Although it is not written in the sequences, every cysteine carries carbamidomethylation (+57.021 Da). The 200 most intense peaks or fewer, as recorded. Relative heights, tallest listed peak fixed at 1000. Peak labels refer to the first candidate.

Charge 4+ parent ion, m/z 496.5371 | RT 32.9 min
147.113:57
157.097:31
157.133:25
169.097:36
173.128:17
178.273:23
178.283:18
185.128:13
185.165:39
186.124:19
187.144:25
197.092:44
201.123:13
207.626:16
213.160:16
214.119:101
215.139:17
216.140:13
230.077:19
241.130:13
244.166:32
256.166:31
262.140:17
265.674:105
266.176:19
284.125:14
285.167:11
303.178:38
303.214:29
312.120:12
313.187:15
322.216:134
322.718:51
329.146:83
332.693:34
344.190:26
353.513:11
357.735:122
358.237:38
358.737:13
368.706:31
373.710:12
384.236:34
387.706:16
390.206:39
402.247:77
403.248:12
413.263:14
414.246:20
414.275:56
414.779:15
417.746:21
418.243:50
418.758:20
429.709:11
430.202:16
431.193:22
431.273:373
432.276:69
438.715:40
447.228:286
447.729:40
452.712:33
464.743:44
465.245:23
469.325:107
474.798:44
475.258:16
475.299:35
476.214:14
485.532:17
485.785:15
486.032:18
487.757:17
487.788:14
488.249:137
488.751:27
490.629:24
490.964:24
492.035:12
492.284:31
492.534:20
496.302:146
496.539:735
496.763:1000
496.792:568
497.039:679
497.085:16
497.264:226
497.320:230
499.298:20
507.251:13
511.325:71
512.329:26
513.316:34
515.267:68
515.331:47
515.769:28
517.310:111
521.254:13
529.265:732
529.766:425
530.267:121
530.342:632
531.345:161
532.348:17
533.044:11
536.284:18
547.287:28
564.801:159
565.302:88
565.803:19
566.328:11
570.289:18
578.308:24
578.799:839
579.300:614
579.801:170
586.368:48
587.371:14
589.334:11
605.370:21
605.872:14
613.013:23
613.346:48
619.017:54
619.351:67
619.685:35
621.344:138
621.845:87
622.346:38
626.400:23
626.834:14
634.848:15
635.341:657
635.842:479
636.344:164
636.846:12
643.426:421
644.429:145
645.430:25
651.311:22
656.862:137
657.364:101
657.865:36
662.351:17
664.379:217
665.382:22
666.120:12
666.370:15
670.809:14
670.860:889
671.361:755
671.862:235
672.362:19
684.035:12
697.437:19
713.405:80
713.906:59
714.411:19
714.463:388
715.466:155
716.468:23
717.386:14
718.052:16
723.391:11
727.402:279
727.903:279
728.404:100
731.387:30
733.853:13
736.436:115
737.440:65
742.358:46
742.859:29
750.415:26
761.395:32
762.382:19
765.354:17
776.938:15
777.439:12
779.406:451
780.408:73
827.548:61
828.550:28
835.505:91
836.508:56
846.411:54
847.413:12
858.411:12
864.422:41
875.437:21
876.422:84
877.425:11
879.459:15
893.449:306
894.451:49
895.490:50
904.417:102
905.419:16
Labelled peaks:
y1 147.113
y2 303.214
y3 431.273
y4 530.342
y4^2+ 265.674
y5 643.426
y5^2+ 322.216
y6 714.463
y6^2+ 357.735
y7 827.548
y7^2+ 414.275
y11^2+ 605.370
b3^2+ 186.124
b5^2+ 344.190
b6^2+ 387.706
b8^2+ 464.743
b9^2+ 529.265
b10^2+ 578.799
b11^2+ 635.341
b12^2+ 670.860
b13^2+ 727.402
b14^2+ 776.938
b16^3+ 613.013
y3-H2O 413.263
y3-NH3 414.246
y3-NH3^2+ 207.626
y4-H2O 512.329
y4-NH3 513.316
y5-NH3 626.400
y6-NH3 697.437
b2-NH3 241.130
b10-NH3^2+ 570.289
b12-NH3^2+ 662.351
p-H2O^4+ 492.035
p-NH3^4+ 492.284
p^4+ 496.539
internal LA-CO 157.133
internal LA 185.128
internal VL-CO 185.165
internal VL 213.160
internal PGE 284.125
internal QR 285.167
internal VQR 384.236
internal LVQR 497.320
y4^2+ 13C 266.176
y5^2+ 13C 322.718
y6^2+ 13C 358.237
y6^2+ 13C2 358.737
y7^2+ 13C 414.779
y3 13C 432.276
b8^2+ 13C 465.245
p-NH3^4+ 13C 492.534
p^4+ 13C 496.792
p^4+ 13C2 497.039
b9^2+ 13C 529.766
b9^2+ 13C2 530.267
y4 13C 531.345
y4 13C2 532.348
b10^2+ 13C 579.300
b10^2+ 13C2 579.801
y11^2+ 13C 605.872
b16^3+ 13C 613.346
b11^2+ 13C 635.842
b11^2+ 13C2 636.344
b11^2+ 13C3 636.846
y5 13C 644.429
y5 13C2 645.430
b12^2+ 13C 671.361
b12^2+ 13C2 671.862
b12^2+ 13C3 672.362
y6 13C 715.466
y6 13C2 716.468
b13^2+ 13C 727.903
b13^2+ 13C2 728.404
b14^2+ 13C 777.439
y7 13C 828.550
ID: TRLCRSPGEVLALVQRK
Reliability: confident, 99%
Could also be: -
Formula: C84H151N29O24S
Monoisotopic mass: 1982.1207 Da
Precursor mass error: -0.7 ppm
Share of listed intensity explained: 64%
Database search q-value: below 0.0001
Organism: Homo sapiens
Order not fixed by the main ion series: T1-L3, C4-R5, P7-G8

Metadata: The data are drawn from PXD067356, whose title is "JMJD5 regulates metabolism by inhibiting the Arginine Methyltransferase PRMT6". Species listed for the study: Homo sapiens and Mus musculus. Sample details: genotype: JMJD5 wild type. Proteins were digested with trypsin. The spectra come from Orbitrap Fusion Lumos, and fragmentation was by HCD.